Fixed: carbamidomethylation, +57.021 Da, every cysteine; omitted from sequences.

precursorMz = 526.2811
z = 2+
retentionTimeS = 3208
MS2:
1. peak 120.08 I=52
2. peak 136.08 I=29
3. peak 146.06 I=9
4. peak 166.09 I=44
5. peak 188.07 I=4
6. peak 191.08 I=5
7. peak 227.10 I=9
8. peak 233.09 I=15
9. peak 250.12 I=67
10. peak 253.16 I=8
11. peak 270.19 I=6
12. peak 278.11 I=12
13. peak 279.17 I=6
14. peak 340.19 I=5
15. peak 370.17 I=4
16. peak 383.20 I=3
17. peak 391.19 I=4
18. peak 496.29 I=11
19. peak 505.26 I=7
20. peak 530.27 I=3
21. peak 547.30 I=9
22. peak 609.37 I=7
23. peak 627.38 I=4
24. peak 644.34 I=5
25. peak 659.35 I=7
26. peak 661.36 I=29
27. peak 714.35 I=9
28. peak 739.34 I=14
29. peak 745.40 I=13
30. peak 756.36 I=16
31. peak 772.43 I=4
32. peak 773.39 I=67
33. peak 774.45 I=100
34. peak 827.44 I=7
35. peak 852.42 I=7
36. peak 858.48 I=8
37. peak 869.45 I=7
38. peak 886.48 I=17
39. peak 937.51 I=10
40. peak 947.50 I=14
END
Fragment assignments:
m/z 166.09: y1
m/z 279.17: y2
m/z 505.26: y4
m/z 661.36: y5
m/z 774.45: y6
m/z 937.51: y7
m/z 278.11: b2
m/z 391.19: b3
m/z 547.30: b4
m/z 644.34: b5
m/z 773.39: b6
m/z 886.48: b7
m/z 530.27: b4-NH3
m/z 756.36: b6-NH3
m/z 869.45: b7-NH3
m/z 250.12: a2
m/z 745.40: a6
m/z 858.48: a7
m/z 227.10: internal-PE
m/z 270.19: internal-IR
m/z 340.19: internal-PEI
m/z 383.20: internal-RPE
m/z 496.29: internal-IRPE
m/z 120.08: F immonium
m/z 136.08: Y immonium
Peptide: NYIRPEIF (high, 99%)
Formula: C50H74N12O13 | Calculated mass: 1050.5498 Da | Share of listed intensity explained: 82% | Bond coverage: 7 of 7 | Source protein: Interleukin-37 (IL37, Q9NZH6) | Location: 84-91 | Species: Homo sapiens | Residues the ladder does not order: none

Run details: Taxon: Homo sapiens. Peptides were fragmented with HCD.